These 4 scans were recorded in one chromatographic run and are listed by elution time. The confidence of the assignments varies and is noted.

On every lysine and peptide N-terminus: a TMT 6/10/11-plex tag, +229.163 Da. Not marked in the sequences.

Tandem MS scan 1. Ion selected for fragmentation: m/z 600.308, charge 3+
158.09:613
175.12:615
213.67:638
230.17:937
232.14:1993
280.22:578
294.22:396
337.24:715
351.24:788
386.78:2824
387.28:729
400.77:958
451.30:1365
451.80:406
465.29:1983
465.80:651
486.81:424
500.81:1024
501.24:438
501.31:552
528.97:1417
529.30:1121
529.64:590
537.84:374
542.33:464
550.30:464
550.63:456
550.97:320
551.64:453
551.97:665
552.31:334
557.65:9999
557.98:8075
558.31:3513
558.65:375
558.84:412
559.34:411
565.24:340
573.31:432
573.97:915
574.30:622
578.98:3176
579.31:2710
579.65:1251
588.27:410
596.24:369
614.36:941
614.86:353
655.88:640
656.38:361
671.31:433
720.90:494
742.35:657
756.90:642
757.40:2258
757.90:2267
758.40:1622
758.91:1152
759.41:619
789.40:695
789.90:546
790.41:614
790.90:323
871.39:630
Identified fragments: 175.12 y1 +R; 557.65 y8++; 230.17 b3++ +AAS; 500.81 y7++ or b8++
Top candidate: AASQVLNSM[Oxidation]WQYR [0.45]; alternatively something unlisted [0.55]

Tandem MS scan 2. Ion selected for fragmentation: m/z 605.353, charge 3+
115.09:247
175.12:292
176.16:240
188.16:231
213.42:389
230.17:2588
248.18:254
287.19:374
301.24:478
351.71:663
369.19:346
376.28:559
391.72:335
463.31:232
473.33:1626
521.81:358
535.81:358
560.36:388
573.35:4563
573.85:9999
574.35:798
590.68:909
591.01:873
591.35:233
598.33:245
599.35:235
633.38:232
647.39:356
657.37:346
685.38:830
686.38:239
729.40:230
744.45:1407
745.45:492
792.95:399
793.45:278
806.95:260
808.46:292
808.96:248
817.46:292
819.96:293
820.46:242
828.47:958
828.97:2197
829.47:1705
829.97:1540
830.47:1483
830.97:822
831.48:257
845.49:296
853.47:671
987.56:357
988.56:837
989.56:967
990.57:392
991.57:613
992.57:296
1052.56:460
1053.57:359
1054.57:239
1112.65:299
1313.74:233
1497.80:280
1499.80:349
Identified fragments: 376.28 y1 +K; 829.47 y5; 657.37 b4; 473.33 y2 or b2
Top candidate: ENSPIQSIRSPK [0.55]; alternatively something unlisted [0.45]

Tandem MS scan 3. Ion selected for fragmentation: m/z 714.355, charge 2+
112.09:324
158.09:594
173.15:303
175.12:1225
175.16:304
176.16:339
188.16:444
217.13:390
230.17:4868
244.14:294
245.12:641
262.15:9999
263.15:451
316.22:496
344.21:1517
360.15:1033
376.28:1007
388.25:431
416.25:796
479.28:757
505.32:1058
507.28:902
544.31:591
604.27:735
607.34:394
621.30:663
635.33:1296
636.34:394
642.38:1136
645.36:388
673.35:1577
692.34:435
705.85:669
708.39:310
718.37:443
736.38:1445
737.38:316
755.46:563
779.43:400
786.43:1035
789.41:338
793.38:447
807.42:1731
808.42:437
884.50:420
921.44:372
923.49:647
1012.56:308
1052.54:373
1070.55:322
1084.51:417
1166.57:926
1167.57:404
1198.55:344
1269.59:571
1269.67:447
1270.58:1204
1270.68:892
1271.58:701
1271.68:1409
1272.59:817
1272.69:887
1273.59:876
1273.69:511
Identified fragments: 175.12 y1 +R; 416.25 y3 +QL; 692.34 y5 +FE; 807.42 y6 +D; 621.30 b3 +M[Oxidation]LM; 736.38 b4 +D; 1012.56 b6 +FE; 158.09 y1-NH3; 789.41 y6-H2O; 921.44 y7-NH3; 718.37 b4-H2O; 708.39 a4; 737.38 b4 13C; 808.42 y6 13C
Top candidate: M[Oxidation]LMDFEQLR [0.45]; alternatively QRGHEAEESR [0.05]; alternatively something unlisted [0.50]
The evidence is split between these peptides.

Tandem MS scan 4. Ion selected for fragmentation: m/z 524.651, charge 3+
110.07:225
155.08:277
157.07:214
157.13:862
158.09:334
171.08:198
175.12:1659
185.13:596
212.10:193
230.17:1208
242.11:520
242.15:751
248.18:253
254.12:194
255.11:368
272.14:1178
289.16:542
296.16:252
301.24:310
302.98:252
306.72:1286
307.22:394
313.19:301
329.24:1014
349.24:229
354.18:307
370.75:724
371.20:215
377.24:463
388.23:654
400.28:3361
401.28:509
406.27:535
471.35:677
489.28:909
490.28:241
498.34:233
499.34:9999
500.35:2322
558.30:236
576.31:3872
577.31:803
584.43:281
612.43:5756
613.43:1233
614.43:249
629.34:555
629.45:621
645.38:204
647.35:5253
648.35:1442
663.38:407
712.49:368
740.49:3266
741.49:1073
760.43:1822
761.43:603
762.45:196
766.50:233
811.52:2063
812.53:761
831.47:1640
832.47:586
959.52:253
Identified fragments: 175.12 y1 +R; 289.16 y2 +N; 388.23 y3 +V; 489.28 y4 +T; 576.31 y5 +S; 647.35 y6 +A; 760.43 y7 +L; 831.47 y8 +A; 959.52 y9 +Q; 329.24 b1 +V; 400.28 b2 +A; 499.34 b3 +V; 612.43 b4 +L; 306.72 b4++; 740.49 b5 +Q; 811.52 b6 +A; 406.27 b6++; 498.34 b8++ +LA; 157.13 y1-H2O; 272.14 y2-NH3; 558.30 y5-H2O; 629.34 y6-H2O; 301.24 a1; 712.49 a5; 401.28 b2 13C; 490.28 y4 13C; 500.35 b3 13C; 577.31 y5 13C; 613.43 b4 13C; 648.35 y6 13C; 741.49 b5 13C; 761.43 y7 13C; 812.53 b6 13C; 832.47 y8 13C
Top candidate: VAVLQALASTVNR with an M+1 precursor [0.90]

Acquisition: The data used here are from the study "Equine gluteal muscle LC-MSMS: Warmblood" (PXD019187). Derived from Equus caballus. Sample conditions: strain: Warmblood; material: gluteus medius muscle; mixed groups: myofibrillar myopathy and control horses in one TMT10 set; extract: RIPA buffer protein extract, tryptic peptides. Cleavage enzyme: trypsin. What were the spectra measured on? Q Exactive HF. Low-resolution MS/MS; allow 0.5 m/z on fragment masses.